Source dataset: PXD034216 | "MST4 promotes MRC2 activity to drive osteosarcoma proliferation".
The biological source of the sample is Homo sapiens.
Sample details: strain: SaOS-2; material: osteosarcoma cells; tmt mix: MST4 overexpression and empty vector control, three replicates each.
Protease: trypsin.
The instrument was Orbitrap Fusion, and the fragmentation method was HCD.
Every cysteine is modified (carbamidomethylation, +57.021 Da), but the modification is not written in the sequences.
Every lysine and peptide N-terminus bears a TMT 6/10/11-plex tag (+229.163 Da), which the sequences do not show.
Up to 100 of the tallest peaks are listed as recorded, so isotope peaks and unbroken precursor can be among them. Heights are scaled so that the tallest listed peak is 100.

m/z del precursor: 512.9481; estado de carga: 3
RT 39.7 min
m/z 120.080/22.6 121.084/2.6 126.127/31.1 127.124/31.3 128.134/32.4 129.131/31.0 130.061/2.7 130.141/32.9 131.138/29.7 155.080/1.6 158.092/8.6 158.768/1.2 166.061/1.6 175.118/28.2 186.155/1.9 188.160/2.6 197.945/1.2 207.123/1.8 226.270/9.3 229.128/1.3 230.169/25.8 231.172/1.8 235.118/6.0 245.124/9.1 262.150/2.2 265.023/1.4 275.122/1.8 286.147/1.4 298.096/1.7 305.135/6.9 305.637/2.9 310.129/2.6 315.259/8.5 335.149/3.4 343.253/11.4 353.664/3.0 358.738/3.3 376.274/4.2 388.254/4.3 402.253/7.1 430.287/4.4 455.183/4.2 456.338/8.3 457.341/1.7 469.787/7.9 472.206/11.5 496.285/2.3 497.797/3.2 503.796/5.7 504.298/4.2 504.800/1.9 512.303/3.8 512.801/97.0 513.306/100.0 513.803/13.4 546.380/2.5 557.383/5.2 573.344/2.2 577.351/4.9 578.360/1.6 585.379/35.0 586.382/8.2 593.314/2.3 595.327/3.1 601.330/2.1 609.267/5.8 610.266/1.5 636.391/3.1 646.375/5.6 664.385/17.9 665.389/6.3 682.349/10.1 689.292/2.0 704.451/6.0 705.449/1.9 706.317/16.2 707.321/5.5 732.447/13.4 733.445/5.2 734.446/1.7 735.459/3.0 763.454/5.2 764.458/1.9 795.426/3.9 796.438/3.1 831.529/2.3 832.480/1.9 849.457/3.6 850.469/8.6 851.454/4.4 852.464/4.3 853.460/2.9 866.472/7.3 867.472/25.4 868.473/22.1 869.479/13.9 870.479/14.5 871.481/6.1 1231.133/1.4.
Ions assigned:
- y1+, 175.118
- y2+, 335.149
- y3+, 472.206
- y4+, 609.267
- y4++, 305.135
- y5+, 706.317
- y5++, 353.664
- b1+, 343.253
- b2+, 456.338
- b3+, 585.379
- b4+, 732.447
- y1-NH3+, 158.092
- y3-NH3+, 455.183
- y5-NH3+, 689.292
- a1+, 315.259
- a3+, 557.383
- a4+, 704.451
- int. PH-CO, 207.123
- int. PH, 235.118
- int. HH, 275.122
- int. HC, 298.096
- F immonium, 120.080
- cleaved tag, 230.169
- tag reporter, 126.127
- tag reporter, 127.124
- tag reporter, 128.134
- tag reporter, 129.131
- tag reporter, 130.141
- tag reporter, 131.138
- F immonium isotope, 121.084
- cleaved tag isotope, 231.172
- y4++ isotope, 305.637
- b2+ isotope, 457.341
- b3+ isotope, 586.382
- y4+ isotope, 610.266
- a4+ isotope, 705.449
- y5+ isotope, 707.321
- b4+ isotope, 733.445
- b4+ 2nd isotope, 734.446
Matches: {"LLEFVPHHCR": 0.99}
Mods: only the fixed ones | Calculated mass: 1535.8234 Da | Bond coverage: 9 of 9 | Species: Homo sapiens | Order not fixed by the main ion series: none